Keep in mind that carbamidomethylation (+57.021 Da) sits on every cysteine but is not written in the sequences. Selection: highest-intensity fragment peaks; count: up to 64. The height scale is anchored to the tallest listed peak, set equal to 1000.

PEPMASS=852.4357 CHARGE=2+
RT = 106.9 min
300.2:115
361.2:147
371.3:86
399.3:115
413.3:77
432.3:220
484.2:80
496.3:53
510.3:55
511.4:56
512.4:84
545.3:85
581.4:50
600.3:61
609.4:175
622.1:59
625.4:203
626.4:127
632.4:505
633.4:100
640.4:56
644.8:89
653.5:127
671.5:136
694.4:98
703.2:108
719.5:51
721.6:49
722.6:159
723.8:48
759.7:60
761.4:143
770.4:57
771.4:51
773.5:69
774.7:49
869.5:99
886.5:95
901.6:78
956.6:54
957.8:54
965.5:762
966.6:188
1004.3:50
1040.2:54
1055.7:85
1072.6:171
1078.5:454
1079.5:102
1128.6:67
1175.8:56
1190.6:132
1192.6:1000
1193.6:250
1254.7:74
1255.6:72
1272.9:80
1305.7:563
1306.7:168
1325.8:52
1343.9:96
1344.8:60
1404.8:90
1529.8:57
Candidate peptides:
1) VEAVINLM(ox)GESIAGER	near certain
Molecular formula: C71H122N20O26S | Theoretical neutral mass: 1702.8560 Da | Precursor mass error: +0.5 ppm | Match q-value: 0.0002 | Precursor neutral mass: 1702.857 Da
Peak assignments:
  361.2 y(3)
  432.3 y(4)
  545.3 y(5)
  632.4 y(6)
  761.4 y(7)
  965.5 y(9)
  1078.5 y(10)
  1192.6 y(11)
  1305.7 y(12)
  653.5 y(12)++
  1404.8 y(13)
  703.2 y(13)++
  300.2 b(3)
  399.3 b(4)
  512.4 b(5)
  626.4 b(6)
  886.5 b(8)
  1072.6 b(10)
  1343.9 b(13)
  1529.8 b(15)
  609.4 b(6)-NH3
  721.6 b(7)-H2O
  722.6 b(7)-NH3
  869.5 b(8)-NH3
  1254.7 b(12)-H2O
  1325.8 b(13)-H2O
  371.3 a(4)
  633.4 y(6) M+1
  723.8 b(7)-NH3 M+1
  966.6 y(9) M+1
  1079.5 y(10) M+1
  1193.6 y(11) M+1
  1306.7 y(12) M+1
  1344.8 b(13) M+1

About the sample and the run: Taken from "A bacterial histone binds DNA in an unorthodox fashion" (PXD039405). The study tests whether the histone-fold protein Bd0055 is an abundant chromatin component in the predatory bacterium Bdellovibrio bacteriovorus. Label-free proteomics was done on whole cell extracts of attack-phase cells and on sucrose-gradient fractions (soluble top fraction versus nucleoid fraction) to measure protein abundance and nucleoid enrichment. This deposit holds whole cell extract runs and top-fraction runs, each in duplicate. The sample: organism: Bdellovibrio bacteriovorus; material: cells; extract: sucrose gradient top fraction (soluble cytosolic proteins); method: LTQ Orbitrap Velos, CID, 120 min stepped gradient. The digestion used trypsin. Fragmentation | CID. The fragment scans are low resolution (about ±0.5 m/z).